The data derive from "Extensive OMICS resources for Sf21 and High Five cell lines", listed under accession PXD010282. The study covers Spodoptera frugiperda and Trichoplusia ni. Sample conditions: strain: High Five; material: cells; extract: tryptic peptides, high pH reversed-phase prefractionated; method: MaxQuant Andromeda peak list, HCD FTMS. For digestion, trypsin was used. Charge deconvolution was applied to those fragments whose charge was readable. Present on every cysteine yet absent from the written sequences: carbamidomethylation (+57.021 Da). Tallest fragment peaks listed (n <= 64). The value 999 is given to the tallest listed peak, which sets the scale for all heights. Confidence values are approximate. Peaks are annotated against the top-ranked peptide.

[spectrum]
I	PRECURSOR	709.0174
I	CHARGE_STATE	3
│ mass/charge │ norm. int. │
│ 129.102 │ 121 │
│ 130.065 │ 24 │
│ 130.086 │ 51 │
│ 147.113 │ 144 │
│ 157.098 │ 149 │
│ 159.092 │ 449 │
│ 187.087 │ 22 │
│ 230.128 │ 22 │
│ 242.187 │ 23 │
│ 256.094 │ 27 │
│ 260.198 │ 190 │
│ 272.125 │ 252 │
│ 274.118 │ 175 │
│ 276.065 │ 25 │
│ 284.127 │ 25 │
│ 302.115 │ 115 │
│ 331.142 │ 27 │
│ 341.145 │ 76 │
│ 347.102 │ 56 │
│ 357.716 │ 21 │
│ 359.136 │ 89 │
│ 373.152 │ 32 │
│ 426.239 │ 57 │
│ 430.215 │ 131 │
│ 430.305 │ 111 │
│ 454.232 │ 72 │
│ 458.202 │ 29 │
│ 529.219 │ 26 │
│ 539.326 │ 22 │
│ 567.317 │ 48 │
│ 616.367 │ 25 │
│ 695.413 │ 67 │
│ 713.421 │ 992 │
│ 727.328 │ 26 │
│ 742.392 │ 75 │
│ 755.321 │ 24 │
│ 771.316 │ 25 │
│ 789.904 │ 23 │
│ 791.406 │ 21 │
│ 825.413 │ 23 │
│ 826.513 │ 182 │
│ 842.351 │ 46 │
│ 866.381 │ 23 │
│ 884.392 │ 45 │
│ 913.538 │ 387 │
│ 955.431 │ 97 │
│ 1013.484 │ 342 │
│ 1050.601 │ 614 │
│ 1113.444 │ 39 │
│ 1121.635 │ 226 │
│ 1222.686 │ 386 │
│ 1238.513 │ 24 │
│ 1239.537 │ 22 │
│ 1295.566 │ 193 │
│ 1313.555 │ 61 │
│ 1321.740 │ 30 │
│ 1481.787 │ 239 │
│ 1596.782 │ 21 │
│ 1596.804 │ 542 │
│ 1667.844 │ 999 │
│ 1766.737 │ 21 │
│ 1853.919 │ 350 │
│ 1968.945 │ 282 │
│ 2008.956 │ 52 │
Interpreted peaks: 147.11 (y1 +K) | 260.20 (y2 +L) | 430.31 (y4 +GI) | 616.37 (y6 +GE) | 713.42 (y7 +P) | 826.51 (y8 +L) | 913.54 (y9 +S) | 1050.60 (y10 +H) | 1121.64 (y11 +A) | 1222.69 (y12 +T) | 1321.74 (y13 +V) | 1481.79 (y14 +C) | 1596.80 (y15 +D) | 1667.84 (y16 +A) | 1853.92 (y17 +W) | 1968.95 (y18 +D) | 1013.48 (y19^2+ +G) | 157.10 (b2 +VG) | 272.13 (b3 +D) | 458.20 (b4 +W) | 130.09 (y1-NH3) | 242.19 (y2-H2O) | 695.41 (y7-H2O) | 789.90 (y15-H2O^2+) | 825.41 (y16-H2O^2+) | 2008.96 (y19-NH3) | 129.10 (a2) | 274.12 (DW-CO internal) | 276.07 (DC internal) | 284.13 (PGE internal) | 302.12 (DW internal) | 341.15 (PGEG internal) | 347.10 (ADC internal) | 359.14 (GDW internal) | 373.15 (DWA internal) | 454.23 (PGEGI internal) | 567.32 (PGEGIL internal) | 159.09 (imm. W)
Proposed peptide: VGDWADCVTAHSLPGEGILK
Posterior probability: 99%
Modifications: only the fixed ones
Chemical formula: C93H145N25O30S
Precursor mass error: -0.3 ppm
Matched intensity: 88%
Bonds covered: 17 of 19
Neutral mass: 2124.030 Da